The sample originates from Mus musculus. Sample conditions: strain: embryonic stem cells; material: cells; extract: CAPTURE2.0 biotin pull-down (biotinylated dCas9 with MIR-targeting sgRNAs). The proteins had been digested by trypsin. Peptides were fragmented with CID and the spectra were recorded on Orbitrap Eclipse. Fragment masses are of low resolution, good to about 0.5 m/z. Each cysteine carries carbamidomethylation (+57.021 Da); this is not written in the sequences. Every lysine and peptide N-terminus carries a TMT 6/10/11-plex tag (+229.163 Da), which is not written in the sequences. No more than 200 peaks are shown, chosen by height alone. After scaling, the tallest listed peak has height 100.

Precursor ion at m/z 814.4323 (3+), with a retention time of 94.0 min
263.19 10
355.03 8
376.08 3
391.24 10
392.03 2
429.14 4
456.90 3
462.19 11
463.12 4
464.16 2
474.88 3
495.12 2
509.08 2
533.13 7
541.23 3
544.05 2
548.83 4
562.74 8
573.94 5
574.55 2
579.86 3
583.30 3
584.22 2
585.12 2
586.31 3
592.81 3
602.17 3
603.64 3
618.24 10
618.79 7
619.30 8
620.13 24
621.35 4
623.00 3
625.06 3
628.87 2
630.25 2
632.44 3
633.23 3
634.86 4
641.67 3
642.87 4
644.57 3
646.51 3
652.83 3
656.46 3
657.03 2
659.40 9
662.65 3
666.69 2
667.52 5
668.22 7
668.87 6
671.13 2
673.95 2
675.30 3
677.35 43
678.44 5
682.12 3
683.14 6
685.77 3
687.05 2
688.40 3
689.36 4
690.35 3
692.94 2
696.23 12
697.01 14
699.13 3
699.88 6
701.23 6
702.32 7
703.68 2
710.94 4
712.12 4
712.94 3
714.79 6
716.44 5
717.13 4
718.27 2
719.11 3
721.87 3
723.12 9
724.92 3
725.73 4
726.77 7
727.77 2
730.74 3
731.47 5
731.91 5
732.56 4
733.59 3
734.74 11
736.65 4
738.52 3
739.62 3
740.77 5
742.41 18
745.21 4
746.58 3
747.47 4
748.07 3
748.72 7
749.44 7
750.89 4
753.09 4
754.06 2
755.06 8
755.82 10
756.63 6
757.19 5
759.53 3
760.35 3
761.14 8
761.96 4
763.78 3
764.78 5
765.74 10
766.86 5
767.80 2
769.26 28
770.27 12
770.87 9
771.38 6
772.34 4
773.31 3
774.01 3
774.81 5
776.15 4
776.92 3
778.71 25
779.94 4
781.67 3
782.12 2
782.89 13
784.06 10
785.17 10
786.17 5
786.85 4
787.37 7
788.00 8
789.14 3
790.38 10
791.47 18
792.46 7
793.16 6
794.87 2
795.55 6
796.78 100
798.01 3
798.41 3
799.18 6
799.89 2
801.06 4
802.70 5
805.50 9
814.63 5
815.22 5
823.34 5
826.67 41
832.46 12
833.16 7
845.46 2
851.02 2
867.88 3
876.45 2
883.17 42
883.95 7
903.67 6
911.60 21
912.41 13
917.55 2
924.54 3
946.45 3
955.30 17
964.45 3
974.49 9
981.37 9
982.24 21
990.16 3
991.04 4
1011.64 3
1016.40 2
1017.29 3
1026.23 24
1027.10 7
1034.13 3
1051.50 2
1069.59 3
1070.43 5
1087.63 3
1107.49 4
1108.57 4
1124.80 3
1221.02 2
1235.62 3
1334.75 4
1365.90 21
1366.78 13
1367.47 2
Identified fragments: y3 at 391.24, y4 at 462.19, y4 13C at 463.12, b4-H2O or b10^2+ at 618.24, y7 at 677.35, y7 13C at 678.44, b12^2+ or y14^2+ at 696.23, y8 at 790.38, b14^2+ at 826.67, b15^2+ at 883.17, b16^2+ at 911.60, b17^2+ at 955.30, b7 at 964.45, b19^2+ at 1026.23, b8 at 1051.50, b10 at 1235.62, b11 at 1334.75
What it could be:
1) GSFDQTVSLAVGFILGSAASER, 90%
Molecular formula: C105[13C]4H174N27[15N]O35 | Monoisotopic mass: 2440.2801 Da | Error: -2.1 ppm | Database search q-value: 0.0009 | Species: Mus musculus | Observed mass: 2440.275 Da